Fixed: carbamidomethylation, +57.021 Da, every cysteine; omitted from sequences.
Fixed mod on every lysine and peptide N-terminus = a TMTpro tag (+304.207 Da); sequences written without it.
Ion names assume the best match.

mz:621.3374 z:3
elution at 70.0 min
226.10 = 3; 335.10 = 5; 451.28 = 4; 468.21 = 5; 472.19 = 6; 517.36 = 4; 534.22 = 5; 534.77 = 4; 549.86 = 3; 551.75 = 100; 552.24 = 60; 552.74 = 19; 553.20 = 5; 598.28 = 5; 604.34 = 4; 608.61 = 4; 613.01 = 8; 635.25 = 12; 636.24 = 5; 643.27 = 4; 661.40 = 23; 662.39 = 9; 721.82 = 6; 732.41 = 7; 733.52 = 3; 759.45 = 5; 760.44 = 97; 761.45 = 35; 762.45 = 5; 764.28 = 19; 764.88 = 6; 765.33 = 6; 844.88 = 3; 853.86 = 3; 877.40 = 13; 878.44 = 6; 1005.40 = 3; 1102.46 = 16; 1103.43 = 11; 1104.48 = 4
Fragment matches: y2 (335.10) | y3 (472.19) | y4 (635.25) | y5 (764.28) | y6 (877.40) | y7 (1005.40) | y8 (1102.46) | y8^2 (551.75) | b2 (517.36) | b3 (604.34) | b4 (661.40) | b5 (760.44) | b8^2 (549.86) | y4 isotope (636.24) | b4 isotope (662.39) | b5 isotope (761.45) | y6 isotope (878.44) | y8 isotope (1103.43)
Possible identities:
  LVSGVPQLEYHCR (confidence 0.99)
Formula: C76[13C]7H133N21[15N]2O23S | Monoisotopic mass: 1860.9841 Da | Matched intensity: 68% | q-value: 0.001 | Order not shown by the fragments: L1-V2, C12-R13

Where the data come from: The sample under study is from Macaca mulatta. Conditions of this sample: run type: fraction series; material: seminal fluid; mixed conditions: pre-THC, moderate THC, heavy THC and post-discontinuation samples plus pooled reference. Cleavage enzyme: trypsin. The data come from Orbitrap Fusion. MS2 resolution: low (0.5 m/z tolerance).